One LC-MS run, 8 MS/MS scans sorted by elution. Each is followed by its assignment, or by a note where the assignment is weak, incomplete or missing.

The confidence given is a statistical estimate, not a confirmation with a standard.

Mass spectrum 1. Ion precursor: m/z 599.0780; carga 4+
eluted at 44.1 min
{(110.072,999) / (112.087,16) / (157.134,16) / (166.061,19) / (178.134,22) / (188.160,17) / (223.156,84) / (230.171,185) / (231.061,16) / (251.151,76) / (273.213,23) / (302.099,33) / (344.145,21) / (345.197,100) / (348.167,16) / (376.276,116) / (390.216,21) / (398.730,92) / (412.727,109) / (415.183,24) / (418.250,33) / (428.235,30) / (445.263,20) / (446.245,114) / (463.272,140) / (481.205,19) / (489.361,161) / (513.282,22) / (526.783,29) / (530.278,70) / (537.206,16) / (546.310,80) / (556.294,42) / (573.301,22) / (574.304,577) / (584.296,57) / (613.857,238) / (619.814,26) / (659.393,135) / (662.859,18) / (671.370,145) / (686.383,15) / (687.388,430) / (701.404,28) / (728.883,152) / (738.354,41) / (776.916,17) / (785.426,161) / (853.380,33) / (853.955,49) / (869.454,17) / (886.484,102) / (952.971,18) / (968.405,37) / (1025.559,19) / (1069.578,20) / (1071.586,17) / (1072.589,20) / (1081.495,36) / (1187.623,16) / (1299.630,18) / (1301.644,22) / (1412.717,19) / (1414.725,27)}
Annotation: 110.07 immonium H | 112.09 immonium R-17 | 223.16 LH-28 internal | 230.17 whole tag | 231.06 DD internal | 251.15 LH internal | 302.10 DDA internal | 344.15 LDD internal | 345.20 b1 | 376.28 y1 | 412.73 b5^2+ | 415.18 LDDA internal | 418.25 a2 | 428.24 b2-18 | 446.25 b2 | 481.21 HLDD internal | 489.36 y2 | 513.28 y7-17^2+ | 526.78 b7^2+ | 546.31 a3 | 556.29 b3-18 | 574.30 b3 | 584.30 b8^2+ | 613.86 y9^2+ | 619.81 b9^2+ | 659.39 a4 | 662.86 y10-17^2+ | 671.37 y10^2+ | 687.39 b4 | 701.40 y4 | 728.88 y11^2+ | 776.92 y12-17^2+ | 785.43 y12^2+ | 853.96 y13^2+ | 869.45 y6-17 | 886.48 y6 | 952.97 b15^2+ | 1025.56 y7-17
Putative peptide: (tmt)-DTQLHLDDALRGQDD(-h2o)LK(tmt) 45%; alternatively (tmt)-DTQLHLDDALRGQD(-h2o)DLK(tmt) 45%
Positional isomers that this scan does not fully resolve.
Protein match: Myosin-4 (Myh4, Q5SX39) | Protein's organism: Mus musculus

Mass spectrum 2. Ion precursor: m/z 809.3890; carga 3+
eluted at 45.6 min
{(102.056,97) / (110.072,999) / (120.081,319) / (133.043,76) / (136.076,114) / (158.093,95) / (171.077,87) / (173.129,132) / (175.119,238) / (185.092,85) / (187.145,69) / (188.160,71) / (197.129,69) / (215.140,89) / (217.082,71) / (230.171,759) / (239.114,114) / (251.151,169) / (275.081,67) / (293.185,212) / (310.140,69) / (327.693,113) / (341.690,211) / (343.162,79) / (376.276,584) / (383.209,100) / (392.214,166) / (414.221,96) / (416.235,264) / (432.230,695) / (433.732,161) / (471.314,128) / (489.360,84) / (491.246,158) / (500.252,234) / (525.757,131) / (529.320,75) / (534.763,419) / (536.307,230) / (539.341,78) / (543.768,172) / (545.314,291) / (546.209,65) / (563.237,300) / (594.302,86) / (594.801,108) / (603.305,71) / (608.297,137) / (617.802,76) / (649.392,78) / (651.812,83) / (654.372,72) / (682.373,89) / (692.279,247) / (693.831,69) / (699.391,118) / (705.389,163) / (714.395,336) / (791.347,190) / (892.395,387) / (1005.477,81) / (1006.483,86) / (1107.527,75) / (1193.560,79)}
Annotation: 102.06 immonium E | 110.07 immonium H | 120.08 immonium F | 133.04 immonium C(cam) | 158.09 y1-17 | 175.12 y1 | 187.15 TL-28 internal | 197.13 TL-18 internal | 215.14 TL internal | 217.08 TD internal | 230.17 whole tag | 275.08 NC(cam) internal | 341.69 b4^2+ | 343.16 VEN internal | 383.21 b5-18^2+ | 392.21 b5^2+ | 416.24 b2 | 433.73 b6-18^2+ | 491.25 b7-18^2+ | 500.25 b7^2+ | 529.32 b3 | 534.76 b8-18^2+ | 543.77 b8^2+ | 546.21 y4-17 | 563.24 y4 | 608.30 b9-18^2+ | 651.81 b10-18^2+ | 682.37 b4 | 692.28 y5 | 791.35 y6 | 892.40 y7 | 1005.48 y8 | 1006.48 y8 iso1 | 1193.56 y10
Putative peptide: (tmt)-ADIH(ox)TTDSFSTLTVENC(cam)NR 50%

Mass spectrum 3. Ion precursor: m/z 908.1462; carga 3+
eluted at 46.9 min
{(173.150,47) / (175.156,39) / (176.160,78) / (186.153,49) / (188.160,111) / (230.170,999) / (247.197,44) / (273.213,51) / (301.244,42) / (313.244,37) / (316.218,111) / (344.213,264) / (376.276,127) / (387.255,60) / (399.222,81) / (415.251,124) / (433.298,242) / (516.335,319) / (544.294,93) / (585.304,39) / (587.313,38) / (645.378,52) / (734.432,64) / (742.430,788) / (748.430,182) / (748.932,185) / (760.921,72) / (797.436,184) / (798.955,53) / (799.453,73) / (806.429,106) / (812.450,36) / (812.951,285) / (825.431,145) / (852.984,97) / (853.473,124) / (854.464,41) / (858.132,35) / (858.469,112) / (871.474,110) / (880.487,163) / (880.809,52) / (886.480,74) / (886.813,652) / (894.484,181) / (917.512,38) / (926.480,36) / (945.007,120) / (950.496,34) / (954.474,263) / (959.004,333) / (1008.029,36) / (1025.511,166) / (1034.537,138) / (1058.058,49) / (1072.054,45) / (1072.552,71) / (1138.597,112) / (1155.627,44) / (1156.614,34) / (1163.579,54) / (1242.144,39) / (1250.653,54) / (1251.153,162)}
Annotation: 230.17 whole tag | 316.22 a1 | 344.21 b1 | 376.28 y1 | 387.26 a2 | 415.25 b2 | 433.30 y2 | 516.34 y3-64 | 544.29 b3 | 645.38 y4-64 | 742.43 y5-64 | 748.43 b10^2+ | 748.93 b10^2+ iso1 | 797.44 a6 | 806.43 y5 | 812.95 b11^2+ | 825.43 b6 | 871.47 y6-64 | 886.81 p-64^3+ | 894.48 b12^2+ | 926.48 a7 | 950.50 b13-17^2+ | 954.47 b7 | 959.00 b13^2+ | 1025.51 b8 | 1034.54 y7-64 | 1072.05 b15^2+ | 1072.55 b15^2+ iso1 | 1138.60 b9 | 1163.58 y8-64
Putative peptide: (tmt)-NAEN(-nh3)AIEALK(tmt)EYEPEM(ox)GK(tmt) 70%

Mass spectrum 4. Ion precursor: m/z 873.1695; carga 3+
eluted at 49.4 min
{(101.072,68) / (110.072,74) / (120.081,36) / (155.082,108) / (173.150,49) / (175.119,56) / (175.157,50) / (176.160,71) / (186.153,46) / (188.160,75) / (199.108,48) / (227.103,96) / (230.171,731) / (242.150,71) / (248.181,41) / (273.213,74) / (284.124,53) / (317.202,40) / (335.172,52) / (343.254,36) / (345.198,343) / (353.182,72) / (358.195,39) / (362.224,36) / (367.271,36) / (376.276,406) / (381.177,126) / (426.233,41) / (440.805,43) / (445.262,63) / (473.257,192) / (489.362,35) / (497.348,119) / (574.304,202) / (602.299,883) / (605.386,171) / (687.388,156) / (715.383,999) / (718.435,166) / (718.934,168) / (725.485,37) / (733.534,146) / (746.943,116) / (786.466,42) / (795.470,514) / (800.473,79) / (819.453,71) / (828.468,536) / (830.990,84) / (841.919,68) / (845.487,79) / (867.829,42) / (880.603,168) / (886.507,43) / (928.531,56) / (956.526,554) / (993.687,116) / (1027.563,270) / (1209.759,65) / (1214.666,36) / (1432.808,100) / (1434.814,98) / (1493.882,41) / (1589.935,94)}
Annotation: 101.07 immonium Q | 120.08 immonium F | 155.08 PG internal | 199.11 PE-28 internal | 227.10 PE internal | 230.17 whole tag | 242.15 IQ internal | 284.12 GPE internal | 317.20 a1 | 345.20 b1 | 367.27 y2^2+ | 376.28 y1 | 381.18 PGPE internal | 440.81 y3^2+ | 445.26 a2 | 473.26 b2 | 497.35 y4^2+ | 574.30 a3 | 602.30 b3 | 605.39 y6^2+ | 687.39 a4 | 715.38 b4 | 718.44 y8^2+ | 718.93 y8^2+ iso1 | 733.53 y2 | 746.94 y9^2+ | 786.47 y10-18^2+ | 795.47 y10^2+ | 800.47 a5 | 828.47 b5 | 830.99 y11^2+ | 880.60 y3 | 886.51 y12-17^2+ | 928.53 a6 | 956.53 b6 | 993.69 y4 | 1027.56 b7 | 1209.76 y6 | 1589.94 y10
Putative peptide: (tmt)-DQELIQAPGPESELFK(tmt)K(tmt) as its M+1 isotope 99%
Chemical formula: C110[13C]12H197N24[15N]3O35 | Backbone bonds with an ion: 14 of 16 | Protein match: Microtubule-associated protein (Map4, A0A0G2JFH2) | Protein's organism: Mus musculus

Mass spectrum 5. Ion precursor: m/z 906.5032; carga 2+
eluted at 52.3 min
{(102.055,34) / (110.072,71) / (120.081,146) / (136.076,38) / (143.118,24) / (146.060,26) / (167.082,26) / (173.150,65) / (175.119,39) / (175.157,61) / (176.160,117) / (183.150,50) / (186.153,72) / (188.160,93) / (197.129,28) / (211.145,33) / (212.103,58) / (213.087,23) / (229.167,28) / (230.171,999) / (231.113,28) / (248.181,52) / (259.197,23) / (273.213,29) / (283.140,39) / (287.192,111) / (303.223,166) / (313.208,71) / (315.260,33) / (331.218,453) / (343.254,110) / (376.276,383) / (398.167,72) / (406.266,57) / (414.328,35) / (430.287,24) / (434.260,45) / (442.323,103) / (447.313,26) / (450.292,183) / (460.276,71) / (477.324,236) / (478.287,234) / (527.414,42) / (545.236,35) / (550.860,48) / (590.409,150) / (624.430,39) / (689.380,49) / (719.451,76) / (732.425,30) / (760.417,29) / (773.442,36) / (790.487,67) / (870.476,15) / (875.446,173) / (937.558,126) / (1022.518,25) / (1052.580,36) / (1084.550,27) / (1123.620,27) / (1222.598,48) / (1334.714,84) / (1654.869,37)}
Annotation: 102.06 immonium E | 120.08 immonium F | 212.10 PN internal | 230.17 whole tag | 283.14 PNA internal | 303.22 a1 | 331.22 b1 | 376.28 y1 | 398.17 PNAD internal | 450.29 a2 | 460.28 b2-18 | 477.32 y2 | 478.29 b2 | 545.24 PNADF internal | 590.41 y3 | 689.38 b4 | 719.45 y4 | 732.43 a5 | 760.42 b5 | 790.49 y5 | 875.45 b6 | 937.56 y6 | 1022.52 b7 | 1052.58 y7 | 1123.62 y8 | 1222.60 b9 | 1334.71 y10
Putative peptide: (tmt)-TFPNADFAEITK(tmt) 99%
Chemical formula: C78[13C]8H132N16[15N]2O24 | Backbone bonds with an ion: 10 of 11 | Protein match: Albumin (Alb, P07724) | Protein's organism: Mus musculus | Peptide ends: one end was not made by the enzyme

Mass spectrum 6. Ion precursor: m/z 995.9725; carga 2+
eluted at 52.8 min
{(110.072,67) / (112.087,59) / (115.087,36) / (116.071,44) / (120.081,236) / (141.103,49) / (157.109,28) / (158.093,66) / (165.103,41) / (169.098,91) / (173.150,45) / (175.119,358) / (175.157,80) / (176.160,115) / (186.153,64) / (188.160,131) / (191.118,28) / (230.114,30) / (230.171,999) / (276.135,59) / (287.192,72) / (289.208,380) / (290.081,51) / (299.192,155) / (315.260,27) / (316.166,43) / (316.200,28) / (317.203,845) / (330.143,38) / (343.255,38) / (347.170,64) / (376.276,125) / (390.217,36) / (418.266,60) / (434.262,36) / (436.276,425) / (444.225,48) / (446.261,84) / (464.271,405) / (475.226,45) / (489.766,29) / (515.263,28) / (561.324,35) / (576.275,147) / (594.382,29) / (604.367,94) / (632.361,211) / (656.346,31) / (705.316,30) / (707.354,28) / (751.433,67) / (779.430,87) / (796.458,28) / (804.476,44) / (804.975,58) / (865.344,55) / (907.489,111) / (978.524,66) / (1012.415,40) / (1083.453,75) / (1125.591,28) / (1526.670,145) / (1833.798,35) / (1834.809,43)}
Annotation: 112.09 immonium R-17 | 120.08 immonium F | 141.10 PA-28 internal | 157.11 y1-18 | 158.09 y1-17 | 169.10 PA internal | 175.12 y1 | 230.11 TQ internal | 230.17 whole tag | 276.14 FQ internal | 289.21 a1 | 290.08 C(cam)E internal | 316.17 FPA internal | 317.20 b1 | 330.14 y3-17 | 347.17 y3 | 436.28 a2 | 444.23 PAFQ internal | 446.26 b2-18 | 464.27 b2 | 475.23 y4 | 515.26 PAFQA internal | 561.32 b3 | 576.28 y5 | 604.37 a4 | 632.36 b4 | 705.32 y6 | 751.43 a5 | 779.43 b5 | 865.34 y7 | 907.49 b6 | 978.52 b7 | 1012.42 y8 | 1083.45 y9 | 1125.59 b8 | 1526.67 y13
Putative peptide: (tmt)-SFPAFQAFC(cam)ETQGDR as its M+1 isotope 99%
Chemical formula: C85[13C]4H129N22[15N]O27S | Backbone bonds with an ion: 13 of 14 | Protein match: Exosome complex component 10 (Exosc10, P56960) | Protein's organism: Mus musculus

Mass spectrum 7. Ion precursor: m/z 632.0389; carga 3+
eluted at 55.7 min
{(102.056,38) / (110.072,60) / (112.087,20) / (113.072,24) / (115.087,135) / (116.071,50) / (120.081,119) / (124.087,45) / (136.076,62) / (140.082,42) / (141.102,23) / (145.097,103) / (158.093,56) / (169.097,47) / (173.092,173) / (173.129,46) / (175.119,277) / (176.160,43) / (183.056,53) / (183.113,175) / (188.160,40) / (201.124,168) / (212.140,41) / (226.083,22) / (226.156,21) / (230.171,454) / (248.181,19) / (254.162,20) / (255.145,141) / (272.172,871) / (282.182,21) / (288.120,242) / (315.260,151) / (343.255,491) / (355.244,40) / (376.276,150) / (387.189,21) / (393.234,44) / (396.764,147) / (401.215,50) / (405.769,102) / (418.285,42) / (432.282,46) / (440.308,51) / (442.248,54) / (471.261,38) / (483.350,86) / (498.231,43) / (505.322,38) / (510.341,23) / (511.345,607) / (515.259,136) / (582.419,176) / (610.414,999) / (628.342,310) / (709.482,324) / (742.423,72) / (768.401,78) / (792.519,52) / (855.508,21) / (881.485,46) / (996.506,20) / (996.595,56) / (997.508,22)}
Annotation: 102.06 immonium E | 112.09 immonium R-17 | 141.10 PA-28 internal | 145.10 TA-28 internal | 158.09 y1-17 | 169.10 PA internal | 173.09 TA internal | 173.13 VT-28 internal | 175.12 y1 | 183.11 VT-18 internal | 201.12 VT internal | 230.17 whole tag | 254.16 y2-18 | 255.15 y2-17 | 272.17 y2 | 288.12 TAD internal | 315.26 a1 | 343.26 b1 | 387.19 VTAD internal | 401.22 y3 | 440.31 b2 | 483.35 a3 | 498.23 y4-18 | 511.35 b3 | 582.42 a4 | 610.41 b4 | 709.48 b5 | 768.40 y6-17 | 792.52 b6-18 | 881.49 y7-17 | 996.51 y8-17 | 996.60 b8 | 997.51 y8-17 iso1
Putative peptide: (tmt)-LPAVVTADLRLN(deam)EPR 85%
Chemical formula: C81[13C]4H145N22[15N]O25 | Backbone bonds with an ion: 9 of 14

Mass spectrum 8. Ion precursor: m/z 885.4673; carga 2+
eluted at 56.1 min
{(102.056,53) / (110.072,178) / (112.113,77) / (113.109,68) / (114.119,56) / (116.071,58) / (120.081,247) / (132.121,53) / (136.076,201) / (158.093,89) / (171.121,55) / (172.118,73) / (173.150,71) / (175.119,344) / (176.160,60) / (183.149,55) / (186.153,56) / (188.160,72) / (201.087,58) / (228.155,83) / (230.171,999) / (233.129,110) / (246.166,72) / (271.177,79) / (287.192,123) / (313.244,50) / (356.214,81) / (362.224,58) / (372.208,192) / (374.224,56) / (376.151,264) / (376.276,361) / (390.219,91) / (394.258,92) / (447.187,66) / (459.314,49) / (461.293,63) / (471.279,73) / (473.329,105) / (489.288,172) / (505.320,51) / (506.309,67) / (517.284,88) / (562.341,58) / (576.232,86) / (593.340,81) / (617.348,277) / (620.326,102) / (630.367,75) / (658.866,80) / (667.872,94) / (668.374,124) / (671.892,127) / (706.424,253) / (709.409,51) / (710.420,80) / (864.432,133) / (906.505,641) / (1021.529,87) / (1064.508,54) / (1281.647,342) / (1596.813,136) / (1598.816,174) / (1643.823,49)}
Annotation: no assignments
Putative peptide: no peptide assigned

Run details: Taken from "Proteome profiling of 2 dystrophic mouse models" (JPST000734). The origin of the sample is Mus musculus. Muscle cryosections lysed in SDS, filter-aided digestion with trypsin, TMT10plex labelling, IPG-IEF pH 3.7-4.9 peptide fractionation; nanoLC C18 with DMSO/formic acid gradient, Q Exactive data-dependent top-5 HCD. Recorded for this sample: strain: C57BL/6 background; material: tibialis anterior muscle; health: mixed: healthy and Duchenne muscular dystrophy models; multiplexed genotypes: wild type, mdx, mdx52 (3 mice each); fraction: IEF fraction 41. Protease used: trypsin. How were the spectra acquired? On Q Exactive, using HCD.